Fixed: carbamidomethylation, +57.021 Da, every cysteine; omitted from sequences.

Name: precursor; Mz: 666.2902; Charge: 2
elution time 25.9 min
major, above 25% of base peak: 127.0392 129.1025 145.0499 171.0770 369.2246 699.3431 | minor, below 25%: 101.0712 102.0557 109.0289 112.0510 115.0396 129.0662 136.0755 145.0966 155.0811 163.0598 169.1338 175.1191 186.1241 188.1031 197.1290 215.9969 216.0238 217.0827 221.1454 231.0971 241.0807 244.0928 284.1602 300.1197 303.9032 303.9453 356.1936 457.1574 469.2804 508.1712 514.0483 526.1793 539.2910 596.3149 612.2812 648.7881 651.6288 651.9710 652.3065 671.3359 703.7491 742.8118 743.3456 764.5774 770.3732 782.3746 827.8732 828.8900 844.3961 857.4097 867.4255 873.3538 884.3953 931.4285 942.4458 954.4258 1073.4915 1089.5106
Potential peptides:
* EEDTSAGTGDPPR 99%
Elemental formula: C52H82N16O25
Error: +1.6 ppm
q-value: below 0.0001
Stretches of unproven order: D3-T4, G7-D10
Ions assigned:
175.1191  y1+ +R
369.2246  y3+ +PP
699.3431  y7+
770.3732  y8+ +A
857.4097  y9+ +S
1073.4915  y11+ +DT
241.0807  b2-H2O+
457.1574  b4-H2O+
102.0557  a1+
231.0971  a2+

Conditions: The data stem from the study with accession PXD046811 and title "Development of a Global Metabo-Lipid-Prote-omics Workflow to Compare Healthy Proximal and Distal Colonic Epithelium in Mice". The biological source of the sample is Mus musculus. Conditions of this sample: genotype: wild type; health: healthy. Digestion was done with trypsin. Instrument: Q Exactive HF-X, HCD.